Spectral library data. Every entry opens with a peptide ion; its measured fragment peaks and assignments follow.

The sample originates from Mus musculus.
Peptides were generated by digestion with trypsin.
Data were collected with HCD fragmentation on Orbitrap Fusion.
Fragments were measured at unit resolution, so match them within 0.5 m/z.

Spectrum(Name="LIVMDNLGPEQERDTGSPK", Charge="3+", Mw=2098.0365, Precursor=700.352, mz=np.array([937.2,887.6,199.2,822.2,227.2,938.1,695.3,650.8,888.6,651.5,740.3,244.2,765.1,928.3,622.6,707.6,764.4,987.7,1109.8,519.4,129.2,326.2,1089.6,185.1,203.2,679.6,200.2,813.6,929.1,878.2,823.2,943.9,489.3,1152.9,1300.6,441.5,696.3,228.2,1061.3,556.4,157.1,1301.7,219.2,175.1,1153.7,155.1,497.9,555.4,343.2,1243.7,361.1,1037.5,1090.6,526.6,557.3,573.3,1244.7,499.3,428.0,347.2,483.8,327.2,1038.6,331.3]), rel_int=np.array([1000,710,651,516,510,425,302,286,267,247,235,202,186,158,132,131,124,122,113,110,110,107,105,103,102,101,100,97,94,92,92,92,91,90,87,83,82,81,77,75,73,69,65,62,61,61,58,55,55,54,50,47,47,46,44,44,43,40,38,37,36,35,34,33]), ann=["y17++","y16++","a2","y15++","b2","","","y12++","","","","y2","","","y11++","y13++","y14++","","","","y1-H2O","b3","","","","","","","","","","","y5","","y12","","","","","","","y12 isotope","","","","","","","","y11","","","","","","","y11 isotope","","","","","","","y3"])
ID confidence: 99%